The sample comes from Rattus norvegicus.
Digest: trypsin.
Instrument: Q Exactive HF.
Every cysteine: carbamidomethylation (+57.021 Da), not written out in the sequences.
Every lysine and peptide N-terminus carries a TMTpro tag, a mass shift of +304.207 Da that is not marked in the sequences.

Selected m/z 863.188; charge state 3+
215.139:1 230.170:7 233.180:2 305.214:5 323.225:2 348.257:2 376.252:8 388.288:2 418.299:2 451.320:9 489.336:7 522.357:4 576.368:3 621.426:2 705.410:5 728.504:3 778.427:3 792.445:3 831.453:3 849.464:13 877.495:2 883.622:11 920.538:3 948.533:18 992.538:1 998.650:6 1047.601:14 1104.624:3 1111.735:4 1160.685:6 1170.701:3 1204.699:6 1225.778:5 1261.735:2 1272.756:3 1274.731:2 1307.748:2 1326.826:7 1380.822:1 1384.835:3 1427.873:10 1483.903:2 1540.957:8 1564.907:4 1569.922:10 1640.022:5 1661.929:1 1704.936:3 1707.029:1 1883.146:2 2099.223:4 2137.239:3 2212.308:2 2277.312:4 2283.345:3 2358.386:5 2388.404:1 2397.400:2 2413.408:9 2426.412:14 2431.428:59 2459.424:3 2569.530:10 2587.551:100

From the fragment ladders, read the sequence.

For precursor m/z 863.188 and charge 3+: neutral mass 2586.542 Da.

y-ion series, C-terminus onward, starting at 19.018 (water plus a proton):
y1 451.320: +432.302 = K(+304.21)
y2 883.622: +432.302 = K(+304.21)
y3 998.650: +115.028 = D
y4 1111.735: +113.085 = L/I
y5 1225.778: +114.043 = N
y6 1326.826: +101.048 = T
y7 1427.873: +101.047 = T
y8 1540.957: +113.084 = L/I
y9 1640.022: +99.065 = V
y 1883.146: +243.124 = possibly R + S (order not shown)
y 2099.223: +216.077 = possibly D + T, or E + S (order not shown)
y 2212.308: +113.085 = L/I
Going from the last y ion to the whole peptide (MH+): 375.24 = A with the terminal +304.21

Series: b; read from: N-terminus; start: a proton (1.007):
b1 376.252: +375.245 = A with the terminal +304.21
b2 489.336: +113.084 = L/I
b3 576.368: +87.032 = S
b4 705.410: +129.042 = E
b5 792.445: +87.035 = S
b6 849.464: +57.019 = G
b7 948.533: +99.069 = V
b8 1047.601: +99.068 = V
b9 1160.685: +113.084 = L/I
b10 1261.735: +101.050 = T
b 1704.936: +443.201 = an unassigned stretch
b 2137.239: +432.303 = K(+304.21)
Taking water and the last b ion from MH+ leaves 432.30 = K(+304.21)

Match: AISESGVVLTTNLDKK, calculated mass 2586.541 Da. Telling L from I takes more than these masses.

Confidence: 0.99
Identified fragments: 451.320 [y1+], 883.622 [y2+], 998.650 [y3+], 1111.735 [y4+], 1225.778 [y5+], 1326.826 [y6+], 1427.873 [y7+], 1540.957 [y8+], 1640.022 [y9+], 1883.146 [y12+], 2099.223 [y14+], 2212.308 [y15+], 376.252 [b1+], 489.336 [b2+], 576.368 [b3+], 705.410 [b4+], 792.445 [b5+], 849.464 [b6+], 948.533 [b7+], 1047.601 [b8+], 1160.685 [b9+], 1261.735 [b10+], 1704.936 [b14+], 2137.239 [b15+], 831.453 [b6-H2O+], 348.257 [a1+], 920.538 [a7+], 2587.551 [prec+], 305.214 [cleaved tag]